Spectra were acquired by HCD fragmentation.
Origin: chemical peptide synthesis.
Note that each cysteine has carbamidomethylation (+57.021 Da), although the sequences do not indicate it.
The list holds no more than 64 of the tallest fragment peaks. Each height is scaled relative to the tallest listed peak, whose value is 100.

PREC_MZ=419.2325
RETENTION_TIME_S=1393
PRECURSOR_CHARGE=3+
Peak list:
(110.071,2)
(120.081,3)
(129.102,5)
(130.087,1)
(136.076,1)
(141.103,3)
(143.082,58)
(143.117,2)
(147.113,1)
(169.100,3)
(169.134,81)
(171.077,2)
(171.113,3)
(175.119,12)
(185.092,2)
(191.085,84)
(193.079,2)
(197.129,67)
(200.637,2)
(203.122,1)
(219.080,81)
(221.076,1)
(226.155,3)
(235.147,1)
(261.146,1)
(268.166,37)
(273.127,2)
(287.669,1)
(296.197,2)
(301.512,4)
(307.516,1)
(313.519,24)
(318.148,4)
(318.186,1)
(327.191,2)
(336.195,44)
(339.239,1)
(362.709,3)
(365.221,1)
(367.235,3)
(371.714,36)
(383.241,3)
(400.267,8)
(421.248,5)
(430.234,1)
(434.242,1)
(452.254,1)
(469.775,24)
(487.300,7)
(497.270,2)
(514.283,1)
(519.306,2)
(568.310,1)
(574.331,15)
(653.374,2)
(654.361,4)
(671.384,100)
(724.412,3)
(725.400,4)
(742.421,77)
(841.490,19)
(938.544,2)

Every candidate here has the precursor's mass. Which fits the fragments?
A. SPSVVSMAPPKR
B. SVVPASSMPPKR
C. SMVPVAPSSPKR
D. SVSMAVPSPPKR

C (SMVPVAPSSPKR). b and y ions matched to peaks: 4 for A, 3 for B, 17 for C and 3 for D.

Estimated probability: 99%
Marked peaks:
143.117 internal VA-CO
169.134 internal VP-CO
171.113 internal VA
175.119 y1
185.092 internal PS
191.085 a2
197.129 internal VP
200.637 y3 2+
219.080 b2
226.155 internal PK
235.147 y4-H2O 2+
268.166 internal PVA
287.669 y5 2+
296.197 internal VPV
313.519 y9 3+
318.148 b3
327.191 y6-H2O 2+
336.195 y6 2+
362.709 y7-H2O 2+
365.221 internal PVAP
367.235 internal VPVA
371.714 y7 2+
383.241 y3-NH3
400.267 y3
421.248 y8 2+
469.775 y9 2+
487.300 y4
497.270 internal PSSPK
519.306 y10 2+
574.331 y5
653.374 y6-H2O
654.361 y6-NH3
671.384 y6
724.412 y7-H2O
725.400 y7-NH3
742.421 y7
841.490 y8
938.544 y9